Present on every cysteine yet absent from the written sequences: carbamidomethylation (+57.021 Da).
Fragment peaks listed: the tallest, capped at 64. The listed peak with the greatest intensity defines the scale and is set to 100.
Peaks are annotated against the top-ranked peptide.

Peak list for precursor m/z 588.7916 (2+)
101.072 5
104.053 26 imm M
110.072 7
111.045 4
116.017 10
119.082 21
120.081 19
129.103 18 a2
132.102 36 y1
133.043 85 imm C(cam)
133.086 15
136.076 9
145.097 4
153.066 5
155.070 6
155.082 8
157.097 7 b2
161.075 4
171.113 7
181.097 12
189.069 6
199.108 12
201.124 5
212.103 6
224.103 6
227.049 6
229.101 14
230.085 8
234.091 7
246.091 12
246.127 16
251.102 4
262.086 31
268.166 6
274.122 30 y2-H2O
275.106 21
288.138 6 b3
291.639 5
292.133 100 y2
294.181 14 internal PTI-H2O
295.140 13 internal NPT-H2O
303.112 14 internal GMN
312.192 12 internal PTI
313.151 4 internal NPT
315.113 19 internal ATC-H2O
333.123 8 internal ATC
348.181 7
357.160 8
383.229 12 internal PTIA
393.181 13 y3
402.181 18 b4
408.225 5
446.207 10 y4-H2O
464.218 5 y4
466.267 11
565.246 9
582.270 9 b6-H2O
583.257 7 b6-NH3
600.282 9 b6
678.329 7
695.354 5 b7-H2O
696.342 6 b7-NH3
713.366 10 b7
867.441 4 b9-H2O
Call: VGMNPTIATCL, secure
Modifications: only the fixed ones; Chemical formula: C49H85N13O16S2; Error: +0.7 ppm; Matched intensity: 59%; Bond coverage: 8 of 10; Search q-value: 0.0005; Observed mass: 1175.569 Da; Peptide ends: one end was not made by the enzyme; Residues the ladder does not order: V1-G2, P5-T6

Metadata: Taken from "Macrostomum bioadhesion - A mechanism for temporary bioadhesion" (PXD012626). The analysed material came from Macrostomum lignano. Experimental condition: strain: DV1; material: tail tissue; extract: deglycosylated. Peptides were produced with Lys-N as the protease. Recorded with HCD fragmentation (instrument: Q Exactive).